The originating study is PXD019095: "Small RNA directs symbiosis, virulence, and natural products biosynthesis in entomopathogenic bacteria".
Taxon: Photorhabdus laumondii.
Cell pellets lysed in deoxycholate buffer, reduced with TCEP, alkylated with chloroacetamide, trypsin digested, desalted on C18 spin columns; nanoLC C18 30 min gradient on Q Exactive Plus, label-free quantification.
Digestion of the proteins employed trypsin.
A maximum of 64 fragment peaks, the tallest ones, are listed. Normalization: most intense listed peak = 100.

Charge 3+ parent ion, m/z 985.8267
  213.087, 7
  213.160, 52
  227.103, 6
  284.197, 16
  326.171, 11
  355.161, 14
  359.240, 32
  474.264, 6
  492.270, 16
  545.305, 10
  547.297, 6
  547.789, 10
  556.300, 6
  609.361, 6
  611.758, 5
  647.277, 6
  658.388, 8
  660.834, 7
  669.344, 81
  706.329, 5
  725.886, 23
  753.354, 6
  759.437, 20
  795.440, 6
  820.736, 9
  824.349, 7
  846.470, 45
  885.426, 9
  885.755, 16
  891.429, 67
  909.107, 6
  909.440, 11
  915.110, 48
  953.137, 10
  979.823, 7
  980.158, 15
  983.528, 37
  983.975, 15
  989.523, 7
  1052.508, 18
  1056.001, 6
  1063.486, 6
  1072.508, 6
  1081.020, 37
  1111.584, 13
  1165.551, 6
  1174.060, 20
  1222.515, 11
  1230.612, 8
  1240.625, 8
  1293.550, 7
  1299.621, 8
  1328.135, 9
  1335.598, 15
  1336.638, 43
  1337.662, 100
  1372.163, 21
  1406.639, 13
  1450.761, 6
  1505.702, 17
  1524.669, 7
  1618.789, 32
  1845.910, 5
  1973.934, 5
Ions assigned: {"y3": 359.240, "y4": 474.264, "y5": 545.305, "y6": 658.388, "y7": 759.437, "y8": 846.470, "y9": 983.528, "y9^2+": 492.270, "y10": 1111.584, "y10^2+": 556.300, "y11": 1240.625, "y12^2+": 669.344, "y13": 1450.761, "y13^2+": 725.886, "y18^2+": 983.975, "y19^2+": 1052.508, "y20^2+": 1081.020, "y21^2+": 1174.060, "y24^2+": 1336.638, "y24^3+": 891.429, "y25^2+": 1372.163, "y25^3+": 915.110, "b2": 213.160, "b3": 284.197, "b6": 609.361, "b7": 795.440, "b9": 989.523, "b14": 1505.702, "b14^2+": 753.354, "b15": 1618.789, "y10-NH3^2+": 547.789, "y12-NH3^2+": 660.834, "y20-NH3^2+": 1072.508, "y21-NH3^2+": 1165.551, "y24-NH3^2+": 1328.135, "prec-H2O^3+": 979.823, "prec-NH3^3+": 980.158, "internal-PD": 213.087, "internal-PE": 227.103, "internal-PDL": 326.171, "internal-PEQ": 355.161, "internal-PDLWGH": 706.329}
First choice: VIAPDLWGHGNSEELPEQHSTLADLAR 0.99
Modifications: none
Chemical formula: C129H199N37O43
Calculated mass: 2954.4522 Da
Error: +2.0 ppm
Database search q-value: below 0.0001
Protein match: Alpha/beta fold hydrolase (GPY51_15390, A0A6L9JR79)
Protein positions: 48-74
Neutral mass: 2954.458 Da
Stretches of unproven order: V1-I2, P4-L6, G10-E14, L25-R27